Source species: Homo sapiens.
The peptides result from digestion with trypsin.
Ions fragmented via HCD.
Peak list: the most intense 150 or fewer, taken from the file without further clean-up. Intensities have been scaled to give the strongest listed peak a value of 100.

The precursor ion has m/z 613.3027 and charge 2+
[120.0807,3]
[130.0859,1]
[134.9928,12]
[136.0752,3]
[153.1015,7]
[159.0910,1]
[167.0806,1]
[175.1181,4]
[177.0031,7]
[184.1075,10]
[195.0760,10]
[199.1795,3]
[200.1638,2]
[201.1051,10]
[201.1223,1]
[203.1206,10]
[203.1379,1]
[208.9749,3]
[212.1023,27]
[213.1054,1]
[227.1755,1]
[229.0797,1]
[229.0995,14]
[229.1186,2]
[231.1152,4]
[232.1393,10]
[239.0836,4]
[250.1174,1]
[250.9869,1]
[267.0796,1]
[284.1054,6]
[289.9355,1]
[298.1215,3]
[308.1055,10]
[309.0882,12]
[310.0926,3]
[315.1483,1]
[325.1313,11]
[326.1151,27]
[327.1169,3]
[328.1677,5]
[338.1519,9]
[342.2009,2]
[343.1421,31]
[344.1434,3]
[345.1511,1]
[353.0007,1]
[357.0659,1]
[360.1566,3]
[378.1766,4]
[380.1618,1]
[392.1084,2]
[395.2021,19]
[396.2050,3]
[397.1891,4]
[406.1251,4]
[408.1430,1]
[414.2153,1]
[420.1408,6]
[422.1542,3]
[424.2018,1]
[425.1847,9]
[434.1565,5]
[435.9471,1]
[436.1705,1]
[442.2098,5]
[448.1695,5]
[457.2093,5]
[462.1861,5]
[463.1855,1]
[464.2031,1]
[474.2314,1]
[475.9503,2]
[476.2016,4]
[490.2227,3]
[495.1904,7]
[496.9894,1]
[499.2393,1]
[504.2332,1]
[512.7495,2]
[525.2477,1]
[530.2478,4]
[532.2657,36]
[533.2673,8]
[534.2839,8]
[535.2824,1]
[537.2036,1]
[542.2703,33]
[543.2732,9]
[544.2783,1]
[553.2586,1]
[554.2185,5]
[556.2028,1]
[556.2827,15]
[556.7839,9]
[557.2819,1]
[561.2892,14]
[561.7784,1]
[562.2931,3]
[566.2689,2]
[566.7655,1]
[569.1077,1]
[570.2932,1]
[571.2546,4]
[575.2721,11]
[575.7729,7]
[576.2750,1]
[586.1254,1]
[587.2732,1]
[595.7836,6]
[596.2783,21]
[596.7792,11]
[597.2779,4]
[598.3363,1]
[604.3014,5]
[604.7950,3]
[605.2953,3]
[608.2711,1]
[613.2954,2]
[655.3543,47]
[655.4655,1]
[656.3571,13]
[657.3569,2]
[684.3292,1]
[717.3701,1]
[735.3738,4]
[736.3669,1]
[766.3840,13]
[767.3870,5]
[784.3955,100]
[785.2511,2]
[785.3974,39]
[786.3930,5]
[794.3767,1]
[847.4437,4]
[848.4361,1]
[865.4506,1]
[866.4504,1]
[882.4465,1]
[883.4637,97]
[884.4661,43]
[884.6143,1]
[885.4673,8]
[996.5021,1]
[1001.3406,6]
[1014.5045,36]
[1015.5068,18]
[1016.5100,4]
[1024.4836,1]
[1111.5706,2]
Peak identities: 784.3955 (y6), 883.4637 (y7), 655.3543 (y5), 884.4661 (y7 13C), 785.3974 (y6 13C), 1014.5045 (y8), 542.2703 (y4), 343.1421 (b3), 326.1151 (b3-NH3), 212.1023 (b2), 395.2021 (y3), 1015.5068 (y8 13C), 556.2827 (y9 2+), 229.0995 (int(PM)), 656.3571 (y5 13C), 766.3840 (y6-H2O), 325.1313 (b3-H2O), 184.1075 (a2), 195.0760 (b2-NH3), 232.1393 (y2), 203.1206 (int(MV-CO)), 201.1051 (int(PM-CO)), 556.7839 (y9 2+ 13C), 425.1847 (b4-NH3), 543.2732 (y4 13C), 885.4673 (y7 13C2), 767.3870 (y6-H2O 13C), 442.2098 (b4), 604.3014 (parent-H2O 2+), 457.2093 (int(PMVE)), 328.1677 (int(PMV)), 1016.5100 (y8 13C2), 378.1766 (y3-NH3), 175.1181 (y1), 231.1152 (int(MV)), 571.2546 (b5), 327.1169 (b3-NH3 13C), 360.1566 (int(MVE)), 344.1434 (b3 13C), 604.7950 (parent-NH3 2+), 120.0807 (immonium F), 136.0752 (immonium Y), 396.2050 (y3 13C), 605.2953 (parent-NH3 2+ 13C), 657.3569 (y5 13C2), 229.1186 (int(VE)), 342.2009 (int(VEL)), 414.2153 (a4), 996.5021 (y8-H2O), 424.2018 (b4-H2O), 866.4504 (y7-H2O 13C), 213.1054 (b2 13C), 557.2819 (y9 2+ 13C2), 865.4506 (y7-H2O), 315.1483 (a3), 525.2477 (y4-NH3), 499.2393 (y8-NH3 2+), 684.3292 (b6), 570.2932 (int(PMVEL)), 201.1223 (int(VE-CO)), 544.2783 (y4 13C2)
Potential peptides: {"NPMVELFYGR": "very strong"}
Modifications: none | Formula: C56H84N14O15S | Precursor error: -4.3 ppm | Share of listed intensity explained: 69% | Source protein: Ubiquitin carboxyl-terminal hydrolase 25 (USP25, Q9UHP3) | Position in protein: 293-302 | Order taken from the database: none